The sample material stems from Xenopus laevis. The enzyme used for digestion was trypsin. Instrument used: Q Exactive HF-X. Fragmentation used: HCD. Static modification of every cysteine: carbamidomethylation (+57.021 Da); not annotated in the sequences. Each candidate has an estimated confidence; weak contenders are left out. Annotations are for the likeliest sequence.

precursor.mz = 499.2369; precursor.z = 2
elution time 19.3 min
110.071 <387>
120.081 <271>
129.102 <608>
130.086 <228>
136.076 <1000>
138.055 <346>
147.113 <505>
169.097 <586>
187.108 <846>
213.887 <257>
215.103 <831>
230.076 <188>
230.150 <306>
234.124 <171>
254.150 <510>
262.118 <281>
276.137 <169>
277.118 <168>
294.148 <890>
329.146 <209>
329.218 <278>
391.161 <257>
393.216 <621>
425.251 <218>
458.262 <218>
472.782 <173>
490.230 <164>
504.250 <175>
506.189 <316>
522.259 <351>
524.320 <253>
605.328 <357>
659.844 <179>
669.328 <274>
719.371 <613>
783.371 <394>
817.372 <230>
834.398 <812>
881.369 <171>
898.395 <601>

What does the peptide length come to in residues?
8 amino acid residues.

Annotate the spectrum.
y1 +K (147.113), y2 +M[+15.9949] (294.148), y3 +V (393.216), y4 +E (522.259), y5 +F (669.328), y6 +N (783.371), y7 +D (898.395), b2 +VD (215.103), b3 +N (329.146), y1-H2O (129.102), y1-NH3 (130.086), y2-CH4SO (230.150), y2-H2O (276.137), y2-NH3 (277.118), y3-CH4SO (329.218), y4-CH4SO (458.262), y4-H2O (504.250), y5-CH4SO (605.328), y6-CH4SO (719.371), y7-CH4SO (834.398), y7-NH3 (881.369), a2 (187.108), precursor-H2O++ (490.230), DN internal (230.076), NF-CO internal (234.124), NF internal (262.118), NFE internal (391.161), DNFE internal (506.189), Imm-F (120.081)

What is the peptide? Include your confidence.
VDNFEVM[+15.9949]K (99%)

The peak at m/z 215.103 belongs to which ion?
m/z 215.103 is due to b2, that is, the first 2 residues (VD), charge 1+.

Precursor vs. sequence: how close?
A theoretical m/z of 499.2366 puts the error at +0.6 ppm.

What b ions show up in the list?
b2 and b3.